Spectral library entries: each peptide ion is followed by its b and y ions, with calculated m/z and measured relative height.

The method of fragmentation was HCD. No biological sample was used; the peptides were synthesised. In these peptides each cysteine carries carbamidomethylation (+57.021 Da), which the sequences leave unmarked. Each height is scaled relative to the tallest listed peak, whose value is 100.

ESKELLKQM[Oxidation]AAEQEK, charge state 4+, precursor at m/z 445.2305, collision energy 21
533.2566|100(y4) 604.2937|51(y5) 539.7635|26(y9 2+) 596.3055|23(y10 2+) 587.8105|18(b10 2+) 368.5304|13(b9 3+) 404.2140|12(y3) 552.2919|12(b9 2+)
392.2094|8(b10 3+) 675.3308|8(y6) 550.2906|6(y14 3+) 587.3035|6(b5) 302.6505|5(y5 2+) 478.7742|5(b8 2+) 147.1128|4(y1) 276.1554|4(y2)
397.8728|3(y10 3+) 652.8476|3(y11 2+) 267.1319|2(y4 2+) 415.8884|2(b11 3+) 521.2800|2(y13 3+) 623.3290|2(b11 2+) 474.2195|1(b4) 475.7160|1(y8 2+)
687.8503|1(b12 2+) 700.3876|1(b6)

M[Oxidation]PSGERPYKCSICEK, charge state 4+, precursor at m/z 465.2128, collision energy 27
570.9361|100(y14 3+) 538.5852|37(y13 3+) 436.1860|32(y3) 592.7756|26(y9 2+) 807.3741|18(y13 2+) 636.3021|13(y5) 147.1128|8(y1) 398.6700|8(y6 2+)
447.5532|8(y10 3+) 509.5745|8(y12 3+) 549.2701|8(y4) 763.8582|8(y12 2+) 245.0954|5(b2) 395.5195|5(y9 3+) 437.1936|5(b11 3+) 796.3328|5(y6)
276.1554|3(y2) 544.2492|3(y8 2+)

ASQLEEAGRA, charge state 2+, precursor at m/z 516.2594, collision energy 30
632.2998|100(y6) 745.3839|80(y7) 503.2572|54(y5) 374.2146|30(y4) 287.1350|23(b3) 303.1775|20(y3) 873.4424|14(y8) 159.0764|11(b2)
400.2191|11(b4) 437.2249|10(y8 2+) 529.2617|4(b5) 471.7356|3(b9 2+) 480.7409|3(y9 2+) 246.1561|2(y2) 316.6536|2(y6 2+) 942.4639|2(b9)

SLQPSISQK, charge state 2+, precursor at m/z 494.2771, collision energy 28
659.3723|100(y6) 201.1234|27(b2) 362.2034|18(y3) 147.1128|13(y1) 329.1819|11(b3) 787.4308|9(y7) 562.3195|7(y5) 330.1898|4(y6 2+)
513.2667|4(b5) 275.1714|3(y2) 475.2875|3(y4) 394.2191|2(y7 2+)

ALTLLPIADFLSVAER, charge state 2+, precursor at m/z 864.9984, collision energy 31
1217.6525|100(y11) 399.2602|18(b4) 286.1761|17(b3) 821.4516|10(y7) 1007.5156|9(y9) 1330.7366|7(y12) 609.3299|6(y11 2+) 936.4785|6(y8)
185.1284|5(b2) 512.3442|4(b5) 1120.5997|4(y10) 175.1190|3(y1) 561.2991|3(y5) 375.1987|2(y3) 474.2671|2(y4) 674.3832|2(y6)
1443.8206|2(y13) 665.8719|1(y12 2+)